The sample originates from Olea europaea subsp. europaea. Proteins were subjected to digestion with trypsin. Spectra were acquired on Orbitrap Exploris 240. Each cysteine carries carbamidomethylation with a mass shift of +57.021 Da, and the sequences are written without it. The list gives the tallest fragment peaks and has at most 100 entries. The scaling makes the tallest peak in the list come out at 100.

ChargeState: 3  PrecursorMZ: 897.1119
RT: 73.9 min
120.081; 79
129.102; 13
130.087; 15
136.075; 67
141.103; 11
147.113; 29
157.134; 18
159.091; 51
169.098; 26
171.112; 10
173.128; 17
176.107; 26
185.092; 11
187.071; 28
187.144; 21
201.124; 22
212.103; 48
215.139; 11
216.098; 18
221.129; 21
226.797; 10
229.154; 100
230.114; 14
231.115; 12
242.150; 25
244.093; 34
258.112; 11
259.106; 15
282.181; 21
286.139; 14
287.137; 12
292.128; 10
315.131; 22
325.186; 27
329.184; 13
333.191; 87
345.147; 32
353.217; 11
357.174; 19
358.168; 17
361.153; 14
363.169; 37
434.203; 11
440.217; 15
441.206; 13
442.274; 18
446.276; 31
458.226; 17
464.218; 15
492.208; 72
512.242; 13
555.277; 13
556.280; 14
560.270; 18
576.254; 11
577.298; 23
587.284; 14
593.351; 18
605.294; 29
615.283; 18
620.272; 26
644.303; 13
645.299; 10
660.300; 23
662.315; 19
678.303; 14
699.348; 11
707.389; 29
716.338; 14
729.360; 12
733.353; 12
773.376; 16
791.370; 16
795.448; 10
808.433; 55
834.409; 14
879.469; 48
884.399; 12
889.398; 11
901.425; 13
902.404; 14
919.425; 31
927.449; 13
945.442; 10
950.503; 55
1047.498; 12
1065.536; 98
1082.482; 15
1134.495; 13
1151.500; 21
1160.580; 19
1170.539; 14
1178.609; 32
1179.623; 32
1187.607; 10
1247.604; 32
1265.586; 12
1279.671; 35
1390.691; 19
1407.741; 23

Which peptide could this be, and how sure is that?
FTNEIGEQYSIQTLDAATNFIWK
Posterior probability: 0.99

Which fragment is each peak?
imm. F = 120.08 | y1-H2O = 129.10 | y1-NH3 = 130.09 | imm. Y = 136.08 | y1 = 147.11 | imm. W = 159.09 | int. IG = 171.11 | int. SI-CO = 173.13 | int. GE = 187.07 | int. TL-CO = 187.14 | int. SI = 201.12 | int. QT-H2O = 212.10 | int. TL = 215.14 | int. TN = 216.10 | a2 = 221.13 | int. QT = 230.11 | b2-H2O = 231.12 | int. IQ = 242.15 | int. NE = 244.09 | int. ATN = 287.14 | int. QY = 292.13 | int. GEQ = 315.13 | int. SIQ = 329.18 | y2 = 333.19 | int. NEI = 357.17 | b3 = 363.17 | int. ATNF = 434.20 | y3 = 446.28 | int. TNEI = 458.23 | a4 = 464.22 | b4 = 492.21 | a5 = 577.30 | b5-H2O = 587.28 | y4 = 593.35 | b5 = 605.29 | b6-H2O = 644.30 | b6-NH3 = 645.30 | b6 = 662.32 | y5 = 707.39 | b7 = 791.37 | y6 = 808.43 | y7 = 879.47 | b8-NH3 = 902.40 | b8 = 919.43 | y8 = 950.50 | y9 = 1065.54 | b9 = 1082.48 | b10-H2O = 1151.50 | y10 = 1178.61 | b11-NH3 = 1265.59 | y11 = 1279.67 | y12-NH3 = 1390.69 | y12 = 1407.74

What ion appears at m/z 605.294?
m/z 605.294 = b5; the first 5 residues (FTNEI), charge 1+.

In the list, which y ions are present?
y1, y2, y3, y4, y5, y6, y7, y8, y9, y10, y11 and y12.

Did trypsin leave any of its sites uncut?
No missed sites.

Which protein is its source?
Plant basic secretory protein (BSP) family protein (OLEA9_A104106, A0A8S0S2Z2), residues 123 to 145; number of other genes with the same peptide: 3.